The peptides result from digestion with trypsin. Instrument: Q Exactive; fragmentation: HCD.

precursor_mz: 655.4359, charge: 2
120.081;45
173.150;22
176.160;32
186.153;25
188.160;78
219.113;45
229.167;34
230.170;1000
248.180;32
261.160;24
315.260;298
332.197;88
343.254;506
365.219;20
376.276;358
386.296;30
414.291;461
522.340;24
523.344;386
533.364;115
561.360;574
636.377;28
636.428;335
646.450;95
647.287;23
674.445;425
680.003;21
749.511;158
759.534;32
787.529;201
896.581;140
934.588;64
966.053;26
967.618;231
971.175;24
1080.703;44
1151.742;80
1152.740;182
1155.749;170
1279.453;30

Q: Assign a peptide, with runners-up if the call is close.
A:
  [TMT6plex]-LAFLLFK[TMT6plex]: very strong, 99%

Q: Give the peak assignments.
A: whole tag 230.170; b3 561.360; b1 343.254; b2 414.291; b4 674.445; y2 523.344; y1 376.276; y3 636.428; a1 315.260; y6 967.618; b5 787.529; y4 749.511; y5 896.581; a3 533.364; a4 646.450; internal AFL 332.197; b6 934.588; immonium F 120.081; internal AF 219.113; a5 759.534; a2 386.296; internal FL 261.160

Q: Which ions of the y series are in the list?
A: y1, y2, y3, y4, y5 and y6.

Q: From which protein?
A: Large ribosomal subunit protein mL38 (MRPL38, Q96DV4), residues 268 to 274.

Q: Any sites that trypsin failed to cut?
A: Zero.

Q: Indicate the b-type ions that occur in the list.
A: b1, b2, b3, b4, b5 and b6.